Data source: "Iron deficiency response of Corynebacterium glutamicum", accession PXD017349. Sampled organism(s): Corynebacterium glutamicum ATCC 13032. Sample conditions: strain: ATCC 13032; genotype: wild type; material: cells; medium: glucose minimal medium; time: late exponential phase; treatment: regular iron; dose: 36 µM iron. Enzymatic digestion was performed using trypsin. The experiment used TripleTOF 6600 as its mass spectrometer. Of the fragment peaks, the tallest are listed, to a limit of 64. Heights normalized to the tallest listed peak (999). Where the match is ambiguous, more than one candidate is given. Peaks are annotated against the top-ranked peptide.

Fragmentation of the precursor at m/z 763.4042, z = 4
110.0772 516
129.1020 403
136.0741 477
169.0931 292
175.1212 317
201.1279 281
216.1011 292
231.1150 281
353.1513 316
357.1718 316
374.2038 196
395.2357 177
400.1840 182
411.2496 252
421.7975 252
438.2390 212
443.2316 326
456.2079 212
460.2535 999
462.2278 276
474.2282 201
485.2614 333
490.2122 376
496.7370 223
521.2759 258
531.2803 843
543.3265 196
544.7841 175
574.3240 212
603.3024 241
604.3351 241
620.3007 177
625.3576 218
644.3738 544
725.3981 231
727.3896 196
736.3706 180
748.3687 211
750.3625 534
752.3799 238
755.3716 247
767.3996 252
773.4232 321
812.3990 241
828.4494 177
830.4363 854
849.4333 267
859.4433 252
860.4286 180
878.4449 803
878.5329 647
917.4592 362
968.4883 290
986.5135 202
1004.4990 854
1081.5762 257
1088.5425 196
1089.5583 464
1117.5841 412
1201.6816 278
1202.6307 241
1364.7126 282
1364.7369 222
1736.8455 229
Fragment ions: imm Y at 136.0741; y1 at 175.1212; b2 at 216.1011; b3 at 353.1513; y4-NH3 at 443.2316; y4 at 460.2535; b4 at 490.2122; y5 at 531.2803; b9++ at 544.7841; b5 at 603.3024; y6 at 644.3738; b6 at 750.3625; y7 at 773.4232; y8 at 830.4363; b7-H2O at 860.4286; y9 at 917.4592; y10 at 1004.4990; b9 at 1088.5425; y11 at 1117.5841; b11 at 1364.7126
Leading candidate: TNHHLFQPLLYQVATGILSSGEIAPSTR (secure, 99%)
Mods: none | Elemental formula: C137H216N38O41 | Calculated monoisotopic mass: 3049.5985 Da | Error: -3.5 ppm | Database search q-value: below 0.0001 | Organism: Corynebacterium glutamicum | Neutral mass: 3049.588 Da | Residues the ladder does not order: T1-N2, Q7-L9, L10-Y11, Q12-I17, P25-T27